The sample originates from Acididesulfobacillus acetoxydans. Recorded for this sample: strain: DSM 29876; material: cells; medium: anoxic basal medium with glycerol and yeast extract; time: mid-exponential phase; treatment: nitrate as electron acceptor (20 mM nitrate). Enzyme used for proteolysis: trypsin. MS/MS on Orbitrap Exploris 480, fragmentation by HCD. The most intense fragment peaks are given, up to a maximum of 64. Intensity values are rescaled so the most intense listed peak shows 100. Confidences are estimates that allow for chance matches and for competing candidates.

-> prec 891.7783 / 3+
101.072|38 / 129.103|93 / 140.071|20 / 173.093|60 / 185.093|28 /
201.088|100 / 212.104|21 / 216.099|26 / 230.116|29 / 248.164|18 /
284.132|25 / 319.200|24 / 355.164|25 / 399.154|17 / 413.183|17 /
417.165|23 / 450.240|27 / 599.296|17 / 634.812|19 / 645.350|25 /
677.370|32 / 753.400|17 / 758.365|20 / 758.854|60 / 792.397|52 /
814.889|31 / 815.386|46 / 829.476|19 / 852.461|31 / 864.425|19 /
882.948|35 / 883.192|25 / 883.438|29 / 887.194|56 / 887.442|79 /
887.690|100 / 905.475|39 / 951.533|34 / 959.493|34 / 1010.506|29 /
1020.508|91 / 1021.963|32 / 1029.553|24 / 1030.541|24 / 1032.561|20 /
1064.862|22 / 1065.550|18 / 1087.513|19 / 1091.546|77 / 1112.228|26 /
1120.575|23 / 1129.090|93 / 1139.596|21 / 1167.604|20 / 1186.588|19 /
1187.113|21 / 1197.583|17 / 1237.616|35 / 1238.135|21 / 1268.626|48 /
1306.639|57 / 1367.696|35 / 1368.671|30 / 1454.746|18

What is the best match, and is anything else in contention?
AETDPALDRDIAVSQADIDNLMATK
Confidence: 0.99
Close rivals: none close

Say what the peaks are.
y2+ +TK 248.164
y3+ +A 319.200
y4+ +M 450.240
y6+ +NL 677.370
y7+ +D 792.397
y8+ +I 905.475
y9+ +D 1020.508
y10+ +A 1091.546
y12+ +SQ 1306.639
y21++ 1129.090
b2+ +AE 201.088
b4+ +TD 417.165
b11+ 1197.583
b11++ 599.296
b12+ +A 1268.626
b12++ 634.812
b13+ +V 1367.696
y1-H2O+ 129.103
y21-NH3++ 1120.575
b4-H2O+ 399.154
a2+ 173.093
imm(Q) 101.072

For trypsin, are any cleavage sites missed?
Uncut after R9; total 1.

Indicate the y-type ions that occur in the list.
y2, y3, y4, y6, y7, y8, y9, y10, y12 and y21.

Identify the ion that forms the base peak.
For m/z 201.088, the assignment is b2+: the first 2 residues (AE), charge 1+.

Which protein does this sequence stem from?
Ferredoxin (DEACI_1551, A0A8S0W3F2), residues 381 to 405.